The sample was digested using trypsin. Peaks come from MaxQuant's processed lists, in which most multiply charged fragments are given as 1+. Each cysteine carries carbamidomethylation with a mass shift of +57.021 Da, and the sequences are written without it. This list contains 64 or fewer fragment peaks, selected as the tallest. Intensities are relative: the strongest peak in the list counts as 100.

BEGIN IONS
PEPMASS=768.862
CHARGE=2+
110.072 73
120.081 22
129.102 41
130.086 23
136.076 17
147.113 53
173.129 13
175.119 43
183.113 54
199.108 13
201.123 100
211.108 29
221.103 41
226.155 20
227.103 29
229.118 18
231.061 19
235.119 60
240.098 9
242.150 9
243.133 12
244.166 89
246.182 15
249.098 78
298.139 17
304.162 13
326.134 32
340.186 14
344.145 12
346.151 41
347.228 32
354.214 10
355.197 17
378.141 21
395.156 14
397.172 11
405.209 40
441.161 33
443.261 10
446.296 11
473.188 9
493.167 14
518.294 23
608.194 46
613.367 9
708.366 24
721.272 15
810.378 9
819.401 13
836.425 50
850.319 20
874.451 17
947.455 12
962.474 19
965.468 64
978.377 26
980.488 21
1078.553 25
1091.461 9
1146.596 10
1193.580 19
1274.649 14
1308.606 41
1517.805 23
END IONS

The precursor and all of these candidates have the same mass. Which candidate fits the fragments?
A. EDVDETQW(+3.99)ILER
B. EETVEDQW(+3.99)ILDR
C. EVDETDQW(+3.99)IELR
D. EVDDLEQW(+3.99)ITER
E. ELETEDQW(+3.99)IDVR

D = EVDDLEQW(+3.99)ITER. Count the b and y ions that match: 5 for A, 1 for B, 6 for C, 12 for D and 2 for E.

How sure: 0.90
Annotation: 175.119 (y1); 201.123 (a2); 211.108 (b2-H2O); 229.118 (b2); 304.162 (y2); 326.134 (b3-H2O); 344.145 (b3); 405.209 (y3); 441.161 (b4-H2O); 473.188 (internal-DDLE); 518.294 (y4); 708.366 (y5); 819.401 (y6-NH3); 836.425 (y6); 947.455 (y7-H2O); 965.468 (y7); 1078.553 (y8); 1193.580 (y9); 1308.606 (y10)